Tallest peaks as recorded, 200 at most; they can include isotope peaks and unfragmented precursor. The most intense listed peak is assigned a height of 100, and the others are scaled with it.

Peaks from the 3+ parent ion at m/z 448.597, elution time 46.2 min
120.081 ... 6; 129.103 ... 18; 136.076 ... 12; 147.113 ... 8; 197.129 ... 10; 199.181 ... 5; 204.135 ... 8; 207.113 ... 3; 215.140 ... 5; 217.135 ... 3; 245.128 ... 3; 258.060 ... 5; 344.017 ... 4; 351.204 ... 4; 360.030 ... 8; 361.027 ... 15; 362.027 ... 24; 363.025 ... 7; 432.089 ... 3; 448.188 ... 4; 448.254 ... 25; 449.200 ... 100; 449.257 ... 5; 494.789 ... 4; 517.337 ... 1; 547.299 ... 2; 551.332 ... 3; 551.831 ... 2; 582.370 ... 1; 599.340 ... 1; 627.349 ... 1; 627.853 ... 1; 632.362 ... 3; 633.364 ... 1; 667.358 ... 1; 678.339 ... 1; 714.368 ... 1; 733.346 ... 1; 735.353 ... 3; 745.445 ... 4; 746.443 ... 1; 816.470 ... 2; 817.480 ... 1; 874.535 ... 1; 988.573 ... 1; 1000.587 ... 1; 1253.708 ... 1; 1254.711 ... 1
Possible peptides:
1. ELLDKLDELKK: 0.99
Mods: none; Molecular formula: C60H106N14O20; Theoretical neutral mass: 1342.7708 Da; Share of listed intensity explained: 16%; Bonds covered: 6 of 10; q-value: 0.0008; Protein's organism: Plasmodium falciparum; Precursor neutral mass: 1342.769 Da; Residues the ladder does not order: E1-L2, D4-K5, E8-K10
Marked peaks:
129.103,y1-H2O
147.113,y1
215.140,a2
494.789,y8^2
517.337,y4
551.332,y9^2
551.831,y9^2 isotope
599.340,b5
632.362,y5
633.364,y5 isotope
745.445,y6
746.443,y6 isotope
988.573,y8

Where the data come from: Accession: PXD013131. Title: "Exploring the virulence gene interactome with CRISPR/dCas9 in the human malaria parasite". Species: Plasmodium falciparum 3D7. Conditions of this sample: strain: 3D7. Proteins were cut into peptides with trypsin. Instrument and fragmentation method: Q Exactive HF-X, HCD.